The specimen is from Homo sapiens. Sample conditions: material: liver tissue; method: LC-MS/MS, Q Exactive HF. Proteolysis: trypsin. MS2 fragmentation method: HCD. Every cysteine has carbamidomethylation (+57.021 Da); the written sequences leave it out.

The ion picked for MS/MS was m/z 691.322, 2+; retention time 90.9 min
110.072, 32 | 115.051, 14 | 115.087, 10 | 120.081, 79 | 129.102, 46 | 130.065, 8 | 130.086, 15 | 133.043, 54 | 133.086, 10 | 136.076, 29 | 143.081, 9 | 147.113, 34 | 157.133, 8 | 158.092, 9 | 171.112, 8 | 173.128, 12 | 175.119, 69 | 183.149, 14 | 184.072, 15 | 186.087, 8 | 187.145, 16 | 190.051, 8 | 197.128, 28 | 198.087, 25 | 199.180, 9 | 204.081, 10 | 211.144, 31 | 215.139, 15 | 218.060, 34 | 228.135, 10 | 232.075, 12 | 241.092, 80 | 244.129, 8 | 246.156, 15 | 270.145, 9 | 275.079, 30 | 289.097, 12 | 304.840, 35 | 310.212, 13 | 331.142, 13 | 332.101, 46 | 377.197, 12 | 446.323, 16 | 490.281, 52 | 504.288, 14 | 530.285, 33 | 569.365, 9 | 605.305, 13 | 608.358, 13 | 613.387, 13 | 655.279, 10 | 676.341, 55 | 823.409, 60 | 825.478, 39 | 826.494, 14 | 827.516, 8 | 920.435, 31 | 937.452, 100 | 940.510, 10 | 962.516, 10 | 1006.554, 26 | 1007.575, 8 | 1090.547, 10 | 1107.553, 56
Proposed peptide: (carb)-ACGLNFADLMAR
Certainty: 99%
Competing matches: none close
Mods: carbamylation on the N-terminus; Bond coverage: 11 of 11; Source protein: Synaptic vesicle membrane protein VAT-1 homolog (VAT1, Q99536); Location: 85-96; Organism: Homo sapiens; Precursor neutral mass: 1380.629 Da; Order not shown by the fragments: none
Peak labels:
mz,ion
115.051,b1
120.081,imm F
133.043,imm C(cam)
158.092,y1-NH3
171.112,internal GL
175.119,y1
218.060,internal CG
228.135,internal LN
246.156,y2
275.079,b2
331.142,internal CGL
332.101,b3
377.197,y3
490.281,y4
605.305,y5
676.341,y6
823.409,y7
920.435,y8-NH3
937.452,y8
1107.553,y10